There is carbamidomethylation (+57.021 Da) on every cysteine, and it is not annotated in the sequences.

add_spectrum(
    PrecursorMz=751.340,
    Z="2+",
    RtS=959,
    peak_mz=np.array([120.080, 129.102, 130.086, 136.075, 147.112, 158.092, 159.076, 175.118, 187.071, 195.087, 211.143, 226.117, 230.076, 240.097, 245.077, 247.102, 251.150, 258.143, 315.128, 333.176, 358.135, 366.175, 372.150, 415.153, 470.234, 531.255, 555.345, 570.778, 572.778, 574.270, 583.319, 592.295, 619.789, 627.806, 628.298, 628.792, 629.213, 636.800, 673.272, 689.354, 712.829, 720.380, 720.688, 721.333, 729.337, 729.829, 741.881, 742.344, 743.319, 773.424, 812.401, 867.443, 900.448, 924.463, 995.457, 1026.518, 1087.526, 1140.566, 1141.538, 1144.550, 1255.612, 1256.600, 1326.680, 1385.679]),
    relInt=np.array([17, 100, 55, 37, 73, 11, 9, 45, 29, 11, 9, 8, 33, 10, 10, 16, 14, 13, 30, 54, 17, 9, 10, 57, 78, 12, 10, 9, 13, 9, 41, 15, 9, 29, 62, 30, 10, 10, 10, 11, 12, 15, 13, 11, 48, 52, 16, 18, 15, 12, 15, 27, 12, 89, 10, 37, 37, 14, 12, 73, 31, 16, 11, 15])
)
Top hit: [Carbamyl]-GEQGYGFHLHGEK
Reliability: 0.99
Close rivals: none
Molecular formula: C66H92N20O21; Monoisotopic mass: 1500.6746 Da; Source protein: Na(+)/H(+) exchange regulatory cofactor NHE-RF2 (NHERF2, Q15599); Protein positions: 17-29; Taxon: Homo sapiens; Stretches of unproven order: G1-E2, G11-E12
Peak annotations: {"120.080": "imm(F)", "129.102": "y1-H2O", "130.086": "y1-NH3", "136.075": "imm(Y)", "147.112": "y1", "159.076": "internal GE-CO", "187.071": "internal GE", "195.087": "internal HG", "230.076": "b2", "251.150": "internal HL", "258.143": "y2-H2O", "315.128": "internal EQG", "333.176": "y3", "358.135": "b3", "415.153": "b4", "470.234": "y4", "572.778": "y10++", "583.319": "y5", "627.806": "y11-H2O++", "628.298": "y11-NH3++", "636.800": "y11++", "720.380": "y6", "742.344": "precursor-H2O++", "867.443": "y7", "924.463": "y8", "1087.526": "y9", "1144.550": "y10"}

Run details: The sample comes from Homo sapiens. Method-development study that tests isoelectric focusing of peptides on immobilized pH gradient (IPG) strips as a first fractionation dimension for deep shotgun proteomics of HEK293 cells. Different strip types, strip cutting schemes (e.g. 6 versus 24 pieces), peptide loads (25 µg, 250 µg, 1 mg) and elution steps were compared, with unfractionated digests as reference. The sample: run type: fraction series; strain: HEK293; material: cells; dose: 1 mg peptide; fraction: 03. Digested with trypsin. The method of fragmentation was HCD.